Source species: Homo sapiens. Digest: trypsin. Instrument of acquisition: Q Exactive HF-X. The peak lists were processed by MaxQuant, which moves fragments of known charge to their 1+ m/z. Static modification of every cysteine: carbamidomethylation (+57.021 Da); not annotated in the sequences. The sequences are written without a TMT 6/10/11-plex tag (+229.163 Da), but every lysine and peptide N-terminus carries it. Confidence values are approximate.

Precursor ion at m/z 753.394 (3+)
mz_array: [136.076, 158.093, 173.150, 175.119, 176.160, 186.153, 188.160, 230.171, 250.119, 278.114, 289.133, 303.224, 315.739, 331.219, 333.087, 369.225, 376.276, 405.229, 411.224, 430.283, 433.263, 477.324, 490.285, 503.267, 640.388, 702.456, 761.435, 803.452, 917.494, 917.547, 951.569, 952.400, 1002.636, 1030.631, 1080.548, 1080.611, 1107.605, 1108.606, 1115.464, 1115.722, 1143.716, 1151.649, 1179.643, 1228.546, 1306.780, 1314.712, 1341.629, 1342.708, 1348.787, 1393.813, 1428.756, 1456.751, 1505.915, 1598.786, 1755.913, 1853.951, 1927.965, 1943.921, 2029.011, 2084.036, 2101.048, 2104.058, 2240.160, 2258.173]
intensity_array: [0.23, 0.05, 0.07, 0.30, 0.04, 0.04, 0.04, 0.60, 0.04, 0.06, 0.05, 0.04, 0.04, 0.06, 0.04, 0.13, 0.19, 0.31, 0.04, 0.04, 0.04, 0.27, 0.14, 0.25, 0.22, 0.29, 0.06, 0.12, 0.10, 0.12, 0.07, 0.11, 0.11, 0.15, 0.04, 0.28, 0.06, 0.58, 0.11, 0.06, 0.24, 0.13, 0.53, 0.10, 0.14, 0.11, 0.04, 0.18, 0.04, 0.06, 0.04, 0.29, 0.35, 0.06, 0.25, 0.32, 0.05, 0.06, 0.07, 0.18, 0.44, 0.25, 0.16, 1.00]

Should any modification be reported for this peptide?
None to report.

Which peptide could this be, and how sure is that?
TGDGKILYSQCGDVMR - confident, 99%

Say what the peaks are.
y1 +R at 175.119, y3 +VM at 405.229, y8 at 952.400, y9 +Y at 1115.464, y10 +L at 1228.546, y11 +I at 1341.629, y13 +GK at 1755.913, y15 +GD at 1927.965, b1 +T at 331.219, b3 +GD at 503.267, b5 +GK at 917.547, b6 +I at 1030.631, b7 +L at 1143.716, b8 +Y at 1306.780, b9 +S at 1393.813, b10 2+ +Q at 761.435, b13 +CGD at 1853.951, y1-NH3 at 158.093, y2-NH3 at 289.133, a1 at 303.224, a6 at 1002.636, a7 at 1115.722, precursor at 2258.173, internal-CGD at 333.087, imm(Y) at 136.076, cleaved tag at 230.171

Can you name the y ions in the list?
y1, y3, y8, y9, y10, y11, y13 and y15.

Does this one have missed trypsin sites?
1 found, after K5.

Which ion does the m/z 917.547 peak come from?
Ion b5 is the peak at m/z 917.547: the first 5 residues (TGDGK), charge 1+.